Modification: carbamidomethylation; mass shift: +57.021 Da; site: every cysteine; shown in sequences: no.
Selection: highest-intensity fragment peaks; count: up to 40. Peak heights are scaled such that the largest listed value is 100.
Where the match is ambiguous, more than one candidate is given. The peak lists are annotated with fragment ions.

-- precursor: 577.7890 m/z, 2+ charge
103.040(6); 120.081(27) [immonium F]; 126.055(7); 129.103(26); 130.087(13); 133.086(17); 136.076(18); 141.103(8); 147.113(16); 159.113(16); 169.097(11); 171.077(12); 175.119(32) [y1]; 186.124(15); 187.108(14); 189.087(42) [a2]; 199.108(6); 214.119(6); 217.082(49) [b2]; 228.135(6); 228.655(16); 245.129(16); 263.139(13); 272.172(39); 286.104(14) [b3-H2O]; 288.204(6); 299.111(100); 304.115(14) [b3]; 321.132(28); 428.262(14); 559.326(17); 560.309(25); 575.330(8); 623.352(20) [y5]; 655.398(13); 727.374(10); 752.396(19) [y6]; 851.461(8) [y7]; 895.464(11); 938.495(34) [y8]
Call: SESVETSLFR
Confidence: 99%
Other possibilities: nothing close
Elemental formula: C49H79N13O19 | Calculated mass: 1153.5615 Da | Precursor error: +1.7 ppm | Bonds covered: 5 of 9

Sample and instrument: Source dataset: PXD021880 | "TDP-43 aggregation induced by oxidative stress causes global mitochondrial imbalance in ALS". Organism(s): Mus musculus. For digestion, trypsin was used. The measurements were made on Q Exactive HF. Peaks come from MaxQuant's processed lists, in which most multiply charged fragments are given as 1+.